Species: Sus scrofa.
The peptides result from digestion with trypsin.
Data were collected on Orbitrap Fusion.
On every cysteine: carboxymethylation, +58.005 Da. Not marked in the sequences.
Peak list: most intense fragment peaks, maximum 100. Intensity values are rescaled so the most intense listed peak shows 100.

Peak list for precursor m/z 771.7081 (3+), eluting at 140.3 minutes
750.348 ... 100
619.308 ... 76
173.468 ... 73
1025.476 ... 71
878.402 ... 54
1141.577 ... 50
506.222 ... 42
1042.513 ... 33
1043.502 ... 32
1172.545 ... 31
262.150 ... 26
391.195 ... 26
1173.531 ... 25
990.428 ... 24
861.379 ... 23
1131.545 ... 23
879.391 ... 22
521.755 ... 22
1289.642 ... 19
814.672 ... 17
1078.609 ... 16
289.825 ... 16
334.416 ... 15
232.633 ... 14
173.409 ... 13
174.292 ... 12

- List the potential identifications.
  #1 LKDVDNLEDVFFQMLDESR [almost certain, 99%]

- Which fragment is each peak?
  262.150 -> y(2) +SR | 391.195 -> y(3) +E | 506.222 -> y(4) +D | 619.308 -> y(5) +L | 750.348 -> y(6) +M | 878.402 -> y(7) +Q | 1025.476 -> y(8) +F | 1172.545 -> y(9) +F | 1042.513 -> b(9) | 521.755 -> b(9)++ | 1141.577 -> b(10) +V | 861.379 -> y(7)-NH3